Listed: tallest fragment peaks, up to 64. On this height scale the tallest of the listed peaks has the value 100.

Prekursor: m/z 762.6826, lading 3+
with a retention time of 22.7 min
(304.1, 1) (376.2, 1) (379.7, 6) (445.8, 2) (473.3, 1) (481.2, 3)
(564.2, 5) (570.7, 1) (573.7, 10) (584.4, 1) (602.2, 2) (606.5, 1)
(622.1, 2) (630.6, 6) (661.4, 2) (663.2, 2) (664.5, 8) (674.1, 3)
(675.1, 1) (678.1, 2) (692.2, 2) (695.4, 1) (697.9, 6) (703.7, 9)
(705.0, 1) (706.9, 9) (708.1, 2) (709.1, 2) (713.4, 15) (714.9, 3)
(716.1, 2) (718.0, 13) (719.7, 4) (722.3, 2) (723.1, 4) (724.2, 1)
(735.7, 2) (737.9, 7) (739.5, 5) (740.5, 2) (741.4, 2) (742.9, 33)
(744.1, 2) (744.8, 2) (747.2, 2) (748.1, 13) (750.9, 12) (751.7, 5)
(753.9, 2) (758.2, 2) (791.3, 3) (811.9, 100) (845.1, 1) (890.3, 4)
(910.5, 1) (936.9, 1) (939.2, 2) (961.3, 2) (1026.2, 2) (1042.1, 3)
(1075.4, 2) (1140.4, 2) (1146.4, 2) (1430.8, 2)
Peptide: [+229.1629]-SMSQGAVANANST[+79.9663]PPPYER (high); alternatively [+229.1629]-SMSQGAVANANS[+79.9663]TPPPYER (very low)
Positional isomers that this scan does not fully resolve.
Mods: a TMT 6/10/11-plex tag on the N-terminus and phosphorylation on T13 | Calculated monoisotopic mass: 2285.0351 Da | Error: -4.0 ppm | Cleavages seen: 9 of 18 | Organism: Homo sapiens
Fragment assignments, assuming the first:
(304.1, 1)[n/a] (376.2, 1)[n/a] (379.7, 6)[y6^2] (445.8, 2)[n/a] (473.3, 1)[n/a] (481.2, 3)[n/a]
(564.2, 5)[y4] (570.7, 1)[n/a] (573.7, 10)[b10^2] (584.4, 1)[n/a] (602.2, 2)[n/a] (606.5, 1)[n/a]
(622.1, 2)[n/a] (630.6, 6)[n/a] (661.4, 2)[y5] (663.2, 2)[n/a] (664.5, 8)[n/a] (674.1, 3)[n/a]
(675.1, 1)[n/a] (678.1, 2)[n/a] (692.2, 2)[n/a] (695.4, 1)[n/a] (697.9, 6)[n/a] (703.7, 9)[n/a]
(705.0, 1)[n/a] (706.9, 9)[n/a] (708.1, 2)[n/a] (709.1, 2)[n/a] (713.4, 15)[n/a] (714.9, 3)[n/a]
(716.1, 2)[n/a] (718.0, 13)[n/a] (719.7, 4)[n/a] (722.3, 2)[n/a] (723.1, 4)[n/a] (724.2, 1)[n/a]
(735.7, 2)[n/a] (737.9, 7)[n/a] (739.5, 5)[n/a] (740.5, 2)[n/a] (741.4, 2)[n/a] (742.9, 33)[n/a]
(744.1, 2)[n/a] (744.8, 2)[n/a] (747.2, 2)[n/a] (748.1, 13)[y13^2] (750.9, 12)[n/a] (751.7, 5)[n/a]
(753.9, 2)[n/a] (758.2, 2)[y6] (791.3, 3)[b6] (811.9, 100)[y15^2] (845.1, 1)[n/a] (890.3, 4)[b7]
(910.5, 1)[n/a] (936.9, 1)[n/a] (939.2, 2)[n/a] (961.3, 2)[b8] (1026.2, 2)[n/a] (1042.1, 3)[n/a]
(1075.4, 2)[b9] (1140.4, 2)[y9] (1146.4, 2)[b10] (1430.8, 2)[n/a]

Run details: Sample organism: Homo sapiens. The study examines how short (3 h) amino acid withdrawal remodels the phosphoproteome of cytosolic and nuclear fractions of HEK293T cells. Fractionated samples from fed and starved cells were combined by TMT labelling, enriched for phosphopeptides and split into high-pH fractions. Conditions of this sample: strain: HEK293T; material: cells; extract: phosphopeptide enrichment (Fe-NTA); fraction: 4. Proteins were subjected to digestion with trypsin. Acquired on Orbitrap Fusion Lumos with CID. Expect fragment mass errors of up to 0.5 m/z.